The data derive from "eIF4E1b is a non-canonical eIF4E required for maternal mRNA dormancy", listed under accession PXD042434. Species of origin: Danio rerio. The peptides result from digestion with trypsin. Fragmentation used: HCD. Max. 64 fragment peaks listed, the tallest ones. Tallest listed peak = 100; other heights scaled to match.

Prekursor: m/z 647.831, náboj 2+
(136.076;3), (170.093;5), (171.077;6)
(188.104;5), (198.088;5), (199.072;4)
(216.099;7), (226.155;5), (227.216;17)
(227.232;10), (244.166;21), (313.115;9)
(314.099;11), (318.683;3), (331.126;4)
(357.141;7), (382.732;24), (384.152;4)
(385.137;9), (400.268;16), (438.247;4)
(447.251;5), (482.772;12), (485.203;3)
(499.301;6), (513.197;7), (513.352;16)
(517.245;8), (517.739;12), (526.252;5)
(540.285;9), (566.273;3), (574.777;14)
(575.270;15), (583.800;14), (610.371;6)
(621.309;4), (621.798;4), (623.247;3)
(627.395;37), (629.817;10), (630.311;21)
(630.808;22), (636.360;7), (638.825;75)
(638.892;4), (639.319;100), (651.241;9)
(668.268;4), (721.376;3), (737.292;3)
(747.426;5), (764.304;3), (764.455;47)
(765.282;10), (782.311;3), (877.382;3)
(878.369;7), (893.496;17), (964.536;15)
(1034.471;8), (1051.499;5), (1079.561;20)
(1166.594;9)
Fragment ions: 244.166 y2; 400.268 y3; 513.352 y4; 627.395 y5; 764.455 y6; 382.732 y6++; 893.496 y7; 447.251 y7++; 964.536 y8; 482.772 y8++; 1079.561 y9; 540.285 y9++; 1166.594 y10; 583.800 y10++; 216.099 b2; 331.126 b3; 668.268 b6; 782.311 b7; 1051.499 b9; 526.252 b9++; 574.777 b10++; 226.155 y2-H2O; 610.371 y5-NH3; 747.426 y6-NH3; 438.247 y7-H2O++; 198.088 b2-H2O; 199.072 b2-NH3; 313.115 b3-H2O; 314.099 b3-NH3; 384.152 b4-H2O; 385.137 b4-NH3; 513.197 b5-H2O; 651.241 b6-NH3; 764.304 b7-H2O; 765.282 b7-NH3; 877.382 b8-H2O; 878.369 b8-NH3; 1034.471 b9-NH3; 517.245 b9-H2O++; 517.739 b9-NH3++; 188.104 a2; 638.825 p-H2O++; 639.319 p-NH3++
Proposed sequence: QSDAEHNIRPK
Probability: 0.99
Lower-ranked matches: -
Matched intensity: 79%
Bonds covered: 10 of 10
Source protein: Ubiquitin-like modifier-activating enzyme 5 (uba5, X1WER2)
Residues: 25-35
Neutral mass: 1293.647 Da
Residues whose order the peaks leave open: none